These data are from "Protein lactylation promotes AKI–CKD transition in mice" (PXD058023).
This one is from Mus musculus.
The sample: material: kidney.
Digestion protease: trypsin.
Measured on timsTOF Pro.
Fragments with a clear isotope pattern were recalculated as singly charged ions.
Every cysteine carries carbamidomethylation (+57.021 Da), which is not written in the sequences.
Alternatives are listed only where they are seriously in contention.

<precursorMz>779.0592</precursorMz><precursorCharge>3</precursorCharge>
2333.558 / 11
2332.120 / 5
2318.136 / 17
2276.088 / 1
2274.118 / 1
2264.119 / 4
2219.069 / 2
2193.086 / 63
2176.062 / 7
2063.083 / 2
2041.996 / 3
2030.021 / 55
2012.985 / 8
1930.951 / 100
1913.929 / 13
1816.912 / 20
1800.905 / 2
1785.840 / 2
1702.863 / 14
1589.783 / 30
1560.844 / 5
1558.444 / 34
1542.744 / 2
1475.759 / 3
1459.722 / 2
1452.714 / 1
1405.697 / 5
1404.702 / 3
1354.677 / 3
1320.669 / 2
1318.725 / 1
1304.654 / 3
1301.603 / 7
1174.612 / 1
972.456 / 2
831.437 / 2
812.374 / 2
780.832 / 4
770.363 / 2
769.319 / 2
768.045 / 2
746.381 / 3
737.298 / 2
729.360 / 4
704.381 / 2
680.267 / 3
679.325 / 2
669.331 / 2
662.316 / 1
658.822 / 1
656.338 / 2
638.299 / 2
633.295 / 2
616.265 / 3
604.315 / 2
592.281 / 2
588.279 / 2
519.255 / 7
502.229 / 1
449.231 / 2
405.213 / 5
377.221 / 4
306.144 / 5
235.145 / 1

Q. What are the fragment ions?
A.
b3	306.144
a4	377.221
b4	405.213
b5-NH3	502.229
b5	519.255
b6	633.295
b7-NH3	729.360
b7	746.381
y7	831.437
y9	1174.612
y11	1404.702
y13	1589.783
y14	1702.863
y15	1816.912
y16-NH3	1913.929
y16	1930.951
y17-NH3	2012.985
y17	2030.021
y18-NH3	2176.062
y18	2193.086
y19	2264.119

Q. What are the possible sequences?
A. AAYVNNLNATEEK(hib)YHEALAK 90%

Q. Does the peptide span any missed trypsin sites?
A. No, none.

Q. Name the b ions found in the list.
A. b3, b4, b5, b6 and b7.